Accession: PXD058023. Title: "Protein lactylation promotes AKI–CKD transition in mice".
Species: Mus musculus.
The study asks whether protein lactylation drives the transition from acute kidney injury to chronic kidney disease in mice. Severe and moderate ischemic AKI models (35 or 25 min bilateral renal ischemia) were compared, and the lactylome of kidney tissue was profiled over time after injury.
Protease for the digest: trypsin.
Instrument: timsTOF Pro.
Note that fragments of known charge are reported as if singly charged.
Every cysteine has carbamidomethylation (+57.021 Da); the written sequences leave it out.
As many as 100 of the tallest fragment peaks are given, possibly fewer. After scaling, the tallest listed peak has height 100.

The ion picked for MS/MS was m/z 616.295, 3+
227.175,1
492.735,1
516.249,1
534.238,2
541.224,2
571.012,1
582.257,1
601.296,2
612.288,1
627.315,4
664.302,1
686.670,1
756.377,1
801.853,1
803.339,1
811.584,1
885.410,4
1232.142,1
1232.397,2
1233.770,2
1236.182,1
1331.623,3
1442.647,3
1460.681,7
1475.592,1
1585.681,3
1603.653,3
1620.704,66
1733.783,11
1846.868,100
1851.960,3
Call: LICEM(ox)K(lac)VEEQHTNK (fairly confident)
Modifications: oxidation on M5 and lactylation on K6
Calculated mass: 1845.8601 Da
Share of listed intensity explained: 88%
From protein: Acyl-coenzyme A thioesterase 13 (Acot13, Q9CQR4)
Residues: 38-51
Observed mass: 1845.863 Da
Order not shown by the fragments: M5-K6, Q10-K14
Assigned peaks:
ion	m/z
b2	227.18
y8^2	492.74
b4	516.25
y5	627.32
y6	756.38
y12-H2O^2	801.85
y7	885.41
y10	1331.62
y11-H2O	1442.65
y11	1460.68
y12-NH3	1603.65
y12	1620.70
y13	1733.78
p	1846.87